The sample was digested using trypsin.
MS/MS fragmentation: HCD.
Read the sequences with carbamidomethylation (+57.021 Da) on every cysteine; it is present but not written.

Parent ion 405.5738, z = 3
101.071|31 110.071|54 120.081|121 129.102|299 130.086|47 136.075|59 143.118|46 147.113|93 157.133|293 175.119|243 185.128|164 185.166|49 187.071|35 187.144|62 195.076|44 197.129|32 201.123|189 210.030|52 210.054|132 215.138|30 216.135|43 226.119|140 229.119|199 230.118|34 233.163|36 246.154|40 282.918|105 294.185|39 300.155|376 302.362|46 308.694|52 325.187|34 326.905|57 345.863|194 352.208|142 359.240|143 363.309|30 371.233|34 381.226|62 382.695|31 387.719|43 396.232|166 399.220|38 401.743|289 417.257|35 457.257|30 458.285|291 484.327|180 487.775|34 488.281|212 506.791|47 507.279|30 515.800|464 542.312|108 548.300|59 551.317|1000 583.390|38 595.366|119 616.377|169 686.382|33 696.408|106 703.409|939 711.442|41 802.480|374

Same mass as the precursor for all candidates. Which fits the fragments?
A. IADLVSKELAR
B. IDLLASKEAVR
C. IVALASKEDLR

Candidate A, IADLVSKELAR. Matched fragment ions of the b and y series: 15 for A, 4 for B and 2 for C.

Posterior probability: 99%
Matched peaks: y1 at 175.12, y2 at 246.15, y3 at 359.24, y4 at 488.28, y5 at 616.38, y5^2+ at 308.69, y6 at 703.41, y6^2+ at 352.21, y7 at 802.48, y7^2+ at 401.74, y8^2+ at 458.29, y9^2+ at 515.80, y10^2+ at 551.32, b2 at 185.13, b3 at 300.16, y6-NH3 at 686.38, y9-H2O^2+ at 506.79, y9-NH3^2+ at 507.28, y10-H2O^2+ at 542.31, a2 at 157.13, int AD at 187.07, int DL-CO at 201.12, int SK at 216.14, int DL at 229.12, int ADLV at 399.22